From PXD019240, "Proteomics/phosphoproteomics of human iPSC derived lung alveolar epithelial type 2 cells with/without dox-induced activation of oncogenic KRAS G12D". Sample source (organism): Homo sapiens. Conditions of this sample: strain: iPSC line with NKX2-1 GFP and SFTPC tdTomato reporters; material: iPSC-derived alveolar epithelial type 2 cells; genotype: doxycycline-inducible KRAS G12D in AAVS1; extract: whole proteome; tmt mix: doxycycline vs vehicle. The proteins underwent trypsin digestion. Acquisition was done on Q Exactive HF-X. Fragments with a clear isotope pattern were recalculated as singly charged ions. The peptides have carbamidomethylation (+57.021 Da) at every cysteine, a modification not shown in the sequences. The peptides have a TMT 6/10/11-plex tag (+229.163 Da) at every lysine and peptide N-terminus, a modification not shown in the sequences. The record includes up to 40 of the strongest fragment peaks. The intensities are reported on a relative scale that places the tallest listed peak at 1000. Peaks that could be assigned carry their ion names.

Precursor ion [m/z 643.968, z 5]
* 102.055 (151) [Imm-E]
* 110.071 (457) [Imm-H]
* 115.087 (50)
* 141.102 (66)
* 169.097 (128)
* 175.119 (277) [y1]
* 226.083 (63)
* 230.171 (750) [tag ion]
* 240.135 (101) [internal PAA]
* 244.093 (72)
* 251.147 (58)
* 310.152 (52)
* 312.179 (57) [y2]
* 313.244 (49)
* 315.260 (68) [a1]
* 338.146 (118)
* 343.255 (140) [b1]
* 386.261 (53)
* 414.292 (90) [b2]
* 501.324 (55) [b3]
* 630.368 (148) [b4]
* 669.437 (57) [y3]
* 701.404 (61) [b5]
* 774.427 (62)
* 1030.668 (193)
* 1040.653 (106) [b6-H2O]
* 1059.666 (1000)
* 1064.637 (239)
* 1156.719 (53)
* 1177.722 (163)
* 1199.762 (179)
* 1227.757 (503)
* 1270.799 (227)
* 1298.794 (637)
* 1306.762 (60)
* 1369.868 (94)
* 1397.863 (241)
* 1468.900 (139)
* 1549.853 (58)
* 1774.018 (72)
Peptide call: LASEAKPAAVAAENEEIGSHIKHR
Certainty: 90%
PTMs: only the fixed ones; Formula: C132[13C]12H238N37[15N]3O42; Calculated mass: 3214.8031 Da; Explained intensity: 35%; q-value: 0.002; From protein: Talin-1 (TLN1, Q9Y490); Protein positions: 1896-1919; Taxon: Homo sapiens; Precursor neutral mass: 3214.804 Da; Order not shown by the fragments: K6-I21